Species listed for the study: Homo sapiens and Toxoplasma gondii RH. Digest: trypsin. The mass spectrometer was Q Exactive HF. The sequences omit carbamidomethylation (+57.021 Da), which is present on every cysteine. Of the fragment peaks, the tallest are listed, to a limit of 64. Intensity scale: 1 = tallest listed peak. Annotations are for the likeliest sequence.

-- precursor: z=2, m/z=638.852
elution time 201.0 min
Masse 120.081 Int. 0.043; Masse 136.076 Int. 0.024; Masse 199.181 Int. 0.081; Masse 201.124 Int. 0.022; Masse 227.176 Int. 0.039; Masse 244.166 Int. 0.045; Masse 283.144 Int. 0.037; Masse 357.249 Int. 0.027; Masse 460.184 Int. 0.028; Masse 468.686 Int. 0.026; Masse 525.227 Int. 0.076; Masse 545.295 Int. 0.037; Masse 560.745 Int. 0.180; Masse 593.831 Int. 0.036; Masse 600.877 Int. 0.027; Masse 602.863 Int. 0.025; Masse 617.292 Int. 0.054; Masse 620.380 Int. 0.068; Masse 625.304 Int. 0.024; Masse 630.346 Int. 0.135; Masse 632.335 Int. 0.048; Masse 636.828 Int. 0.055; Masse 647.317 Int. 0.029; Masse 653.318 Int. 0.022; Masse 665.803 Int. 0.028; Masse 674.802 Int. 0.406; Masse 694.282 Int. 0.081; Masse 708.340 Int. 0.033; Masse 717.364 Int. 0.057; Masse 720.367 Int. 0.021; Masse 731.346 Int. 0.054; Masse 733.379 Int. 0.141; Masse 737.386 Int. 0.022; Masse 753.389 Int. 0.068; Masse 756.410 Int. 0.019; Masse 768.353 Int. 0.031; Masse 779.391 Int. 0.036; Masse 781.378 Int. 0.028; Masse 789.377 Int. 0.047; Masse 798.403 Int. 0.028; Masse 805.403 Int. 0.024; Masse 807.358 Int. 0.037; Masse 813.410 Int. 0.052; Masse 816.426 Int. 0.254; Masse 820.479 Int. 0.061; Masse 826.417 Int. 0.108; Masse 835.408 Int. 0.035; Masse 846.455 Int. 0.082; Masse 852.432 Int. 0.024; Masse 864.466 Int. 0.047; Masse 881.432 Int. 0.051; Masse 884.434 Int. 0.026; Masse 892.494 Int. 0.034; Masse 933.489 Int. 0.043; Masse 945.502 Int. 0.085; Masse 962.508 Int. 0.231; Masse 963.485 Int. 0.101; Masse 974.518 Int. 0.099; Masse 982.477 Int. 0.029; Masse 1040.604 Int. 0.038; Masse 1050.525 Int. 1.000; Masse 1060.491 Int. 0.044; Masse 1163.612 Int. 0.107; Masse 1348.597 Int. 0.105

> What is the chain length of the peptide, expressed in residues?
Its length is 11 residues.

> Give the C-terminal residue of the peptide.
K, that is, lysine.

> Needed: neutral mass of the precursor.
From (m/z − 1.00728) × 2 we get 1275.689 Da.

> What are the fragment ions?
244.166 y2 | 357.249 y3 | 630.346 y6 | 816.426 y7 | 1050.525 y9 | 1163.612 y10 | 227.176 b2 | 199.181 a2 | 460.184 int(WSAD) | 120.081 immonium F

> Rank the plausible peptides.
1. IISFWSADLPK (99%)

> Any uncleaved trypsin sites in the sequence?
No missed sites.

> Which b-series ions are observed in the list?
b2.

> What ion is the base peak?
m/z 1050.525: y9, the last 9 residues (SFWSADLPK), charge 1+.

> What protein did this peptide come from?
TGF beta receptor associated-like protein (TGVEG_315530, A0A125YV11, Toxoplasma gondii), residues 389 to 399; it is shared, with other genes numbering 1.